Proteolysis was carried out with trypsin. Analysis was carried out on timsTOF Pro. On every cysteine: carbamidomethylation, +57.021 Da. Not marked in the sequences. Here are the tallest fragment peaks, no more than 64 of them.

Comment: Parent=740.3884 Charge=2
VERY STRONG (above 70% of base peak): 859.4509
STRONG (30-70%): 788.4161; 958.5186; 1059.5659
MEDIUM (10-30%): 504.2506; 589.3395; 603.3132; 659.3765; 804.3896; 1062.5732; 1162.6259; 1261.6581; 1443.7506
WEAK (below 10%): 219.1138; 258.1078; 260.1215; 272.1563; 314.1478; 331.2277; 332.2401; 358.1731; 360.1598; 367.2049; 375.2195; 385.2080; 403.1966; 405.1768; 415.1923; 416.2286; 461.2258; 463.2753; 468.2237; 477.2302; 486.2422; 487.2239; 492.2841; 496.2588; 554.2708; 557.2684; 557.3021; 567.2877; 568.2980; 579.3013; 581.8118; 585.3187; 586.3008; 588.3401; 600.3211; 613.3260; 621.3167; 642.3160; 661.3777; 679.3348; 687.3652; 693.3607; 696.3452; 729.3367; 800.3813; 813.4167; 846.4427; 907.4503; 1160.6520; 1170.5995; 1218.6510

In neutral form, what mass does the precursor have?
Multiplying (m/z − 1.00728) by 2 gives a neutral mass of 1478.762 Da.

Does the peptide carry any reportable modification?
No.

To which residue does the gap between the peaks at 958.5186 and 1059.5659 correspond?
Subtraction gives 101.0473, which matches the residue mass of threonine (T) (101.0477).

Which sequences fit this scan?
AFTTTVAEAQELAK (99%)

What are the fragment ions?
331.2277 -> y_3 | 588.3401 -> y_5 | 659.3765 -> y_6 | 788.4161 -> y_7 | 859.4509 -> y_8 | 958.5186 -> y_9 | 1059.5659 -> y_10 | 1261.6581 -> y_12 | 219.1138 -> b_2 | 621.3167 -> b_6 | 696.3452 -> y_13-NH3^2 | 403.1966 -> b_4-H2O | 504.2506 -> b_5-H2O | 603.3132 -> b_6-H2O | 258.1078 -> int(QE)